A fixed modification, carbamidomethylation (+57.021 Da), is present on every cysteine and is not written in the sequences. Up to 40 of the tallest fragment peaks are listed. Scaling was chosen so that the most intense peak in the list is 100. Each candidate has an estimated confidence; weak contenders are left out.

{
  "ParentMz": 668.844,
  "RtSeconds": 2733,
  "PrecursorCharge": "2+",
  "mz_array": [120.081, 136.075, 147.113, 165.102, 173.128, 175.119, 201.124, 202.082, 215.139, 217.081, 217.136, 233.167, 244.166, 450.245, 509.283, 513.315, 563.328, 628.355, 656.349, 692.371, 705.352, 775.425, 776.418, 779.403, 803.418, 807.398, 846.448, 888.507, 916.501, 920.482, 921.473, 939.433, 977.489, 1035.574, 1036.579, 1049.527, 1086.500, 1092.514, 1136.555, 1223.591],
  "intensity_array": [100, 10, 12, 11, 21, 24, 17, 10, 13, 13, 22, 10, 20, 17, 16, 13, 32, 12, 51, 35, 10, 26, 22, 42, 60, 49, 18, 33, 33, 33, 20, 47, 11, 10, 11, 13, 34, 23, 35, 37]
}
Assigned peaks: 175.12: y1; 450.25: y3; 563.33: y4; 692.37: y5; 807.40: y6; 920.48: y7; 1049.53: y8; 1136.56: y9; 1223.59: y10; 201.12: b2; 173.13: a2; 217.08: internal SE; 120.08: imm. F
What it could be:
#1 ISSEIDEIFQR (prob. 0.99)
Chemical formula: C58H93N15O21 | Calculated monoisotopic mass: 1335.6670 Da | Share of listed intensity explained: 42% | Bonds covered: 9 of 10 | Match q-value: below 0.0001 | Measured neutral mass: 1335.673 Da | Order not fixed by the main ion series: F9-Q10
Likely co-fragmented peptide: RPPSAFFLFCSEYRPK [z=3] - 147.11: y1; 244.17: y2; 509.28: b5; 656.35: b6; 779.40: y6; 803.42: b7; 916.50: b8; 939.43: y7; 1086.50: y8

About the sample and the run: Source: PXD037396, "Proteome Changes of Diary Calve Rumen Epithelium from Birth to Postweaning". organism=Bos taurus. Sample conditions: strain: Holstein; material: rumen epithelium. The digest was prepared with trypsin. The peptide ions were fragmented by HCD; the mass spectrometer was Q Exactive HF.